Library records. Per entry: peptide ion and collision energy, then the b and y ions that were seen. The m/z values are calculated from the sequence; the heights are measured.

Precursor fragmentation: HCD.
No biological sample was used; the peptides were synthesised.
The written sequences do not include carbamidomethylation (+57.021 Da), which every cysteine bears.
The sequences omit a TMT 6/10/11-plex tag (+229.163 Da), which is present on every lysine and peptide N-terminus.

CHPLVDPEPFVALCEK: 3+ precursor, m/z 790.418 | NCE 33
264.134 40 <b2 2+>
312.660 100 <b3 2+>
333.178 100 <y3 2+>
369.202 380 <b4 2+>
376.276 440 <y1>
389.720 40 <y4 2+>
390.201 150 <b1>
418.736 210 <b5 2+>
425.239 170 <y5 2+>
474.773 20 <y6 2+>
476.250 960 <b6 2+>
505.318 440 <y2>
524.776 100 <b7 2+>
527.260 820 <b2>
589.297 520 <b8 2+>
596.833 210 <y8 2+>
624.313 50 <b3>
637.824 280 <b9 2+>
665.349 1000 <y3>
709.881 20 <y10 2+>
711.358 340 <b10 2+>
737.397 230 <b4>
760.892 160 <b11 2+>
778.433 600 <y4>
796.411 90 <b12 2+>
836.465 310 <b5>
849.470 770 <y5>
948.539 220 <y6>
951.492 690 <b6>
1048.545 10 <b7>
1095.607 60 <y7>
1177.587 250 <b8>
1192.660 220 <y8>
1418.755 40 <y10>

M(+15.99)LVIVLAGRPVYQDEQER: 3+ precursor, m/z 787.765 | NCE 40
175.119 1000 <y1>
304.162 80 <y2>
377.206 170 <b1>
432.220 360 <y3>
490.290 120 <b2>
561.263 990 <y4>
582.270 50 <y9 2+>
589.358 190 <b3>
599.881 20 <b9 2+>
660.321 10 <y10 2+>
676.290 120 <y5>
688.831 40 <y11 2+>
702.442 180 <b4>
724.350 40 <y12 2+>
780.892 40 <y13 2+>
804.348 110 <y6>
830.426 80 <y14 2+>
886.968 120 <y15 2+>
901.016 20 <b14 2+>
936.502 120 <y16 2+>
967.412 270 <y7>
993.044 160 <y17 2+>
1066.480 90 <y8>
1163.533 790 <y9>

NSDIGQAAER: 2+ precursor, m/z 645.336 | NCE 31
175.119 480 <y1>
344.213 150 <b1>
446.236 50 <y4>
546.272 990 <b3>
631.316 150 <y6>
659.356 250 <b4>
716.378 90 <b5>
744.400 1000 <y7>
844.436 180 <b6>
915.473 250 <b7>
946.459 230 <y9>
986.510 210 <b8>
1115.553 390 <b9>

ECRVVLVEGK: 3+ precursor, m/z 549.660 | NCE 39
217.152 30 <y2 2+>
338.176 520 <b3 2+>
359.213 230 <b1>
376.276 360 <y1>
387.710 140 <b4 2+>
433.297 930 <y2>
437.244 330 <b5 2+>
493.786 350 <b6 2+>
519.243 90 <b2>
543.321 320 <b7 2+>
562.340 1000 <y3>
564.869 50 <y8 2+>
607.842 350 <b8 2+>
636.353 80 <b9 2+>
644.884 440 <y9 2+>
661.408 670 <y4>
774.492 310 <y5>
873.561 130 <y6>
972.629 100 <y7>
986.565 80 <b6>
1085.634 40 <b7>
1214.677 40 <b8>

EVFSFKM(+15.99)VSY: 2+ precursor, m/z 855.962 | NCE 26
359.213 470 <b1>
458.281 470 <b2>
598.858 420 <b6 2+>
605.350 300 <b3>
672.375 360 <b7 2+>
692.382 160 <b4>
721.910 1000 <b8 2+>
765.426 890 <b9 2+>
839.450 140 <b5>
872.475 200 <y5>
1019.543 90 <y6>
1253.644 360 <y8>
1352.712 260 <y9>